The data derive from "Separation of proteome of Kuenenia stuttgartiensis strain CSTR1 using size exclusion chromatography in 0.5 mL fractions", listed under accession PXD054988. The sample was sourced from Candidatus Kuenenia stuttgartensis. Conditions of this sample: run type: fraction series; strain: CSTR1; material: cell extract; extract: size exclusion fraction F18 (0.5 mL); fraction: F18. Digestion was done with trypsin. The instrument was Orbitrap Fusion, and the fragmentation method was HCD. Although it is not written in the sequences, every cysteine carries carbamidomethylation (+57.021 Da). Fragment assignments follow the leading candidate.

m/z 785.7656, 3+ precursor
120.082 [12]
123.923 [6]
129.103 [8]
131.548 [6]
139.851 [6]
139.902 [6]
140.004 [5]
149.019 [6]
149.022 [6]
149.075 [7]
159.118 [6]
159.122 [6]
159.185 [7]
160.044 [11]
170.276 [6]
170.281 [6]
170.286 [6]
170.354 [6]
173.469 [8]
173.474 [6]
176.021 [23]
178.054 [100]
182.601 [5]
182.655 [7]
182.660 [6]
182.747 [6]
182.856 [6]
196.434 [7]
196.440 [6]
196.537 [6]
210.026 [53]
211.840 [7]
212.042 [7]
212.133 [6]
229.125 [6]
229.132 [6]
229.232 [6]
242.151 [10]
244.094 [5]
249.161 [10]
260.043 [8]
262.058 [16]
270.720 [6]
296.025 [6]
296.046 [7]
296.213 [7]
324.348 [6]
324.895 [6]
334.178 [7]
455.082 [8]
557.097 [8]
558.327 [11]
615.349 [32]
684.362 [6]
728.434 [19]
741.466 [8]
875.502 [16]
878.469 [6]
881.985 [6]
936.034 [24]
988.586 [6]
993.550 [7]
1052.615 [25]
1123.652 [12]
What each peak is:
m/z 120.082: immonium F
m/z 129.103: y1-H2O
m/z 242.151: b3
m/z 558.327: y6
m/z 615.349: y7
m/z 684.362: b13^2
m/z 728.434: y8
m/z 875.502: y9
m/z 936.034: y18^2
m/z 988.586: y10
m/z 993.550: y19^2
Potential peptides:
* AGLQDPNRPIGTFLFLGPTGVGK 90%
Formula: C108H171N29O30 | Mass error: +0.1 ppm | Share of listed intensity explained: 22% | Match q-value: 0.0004 | Observed mass: 2354.275 Da | Order not fixed by the main ion series: A1-L3, P6-F13, P18-K23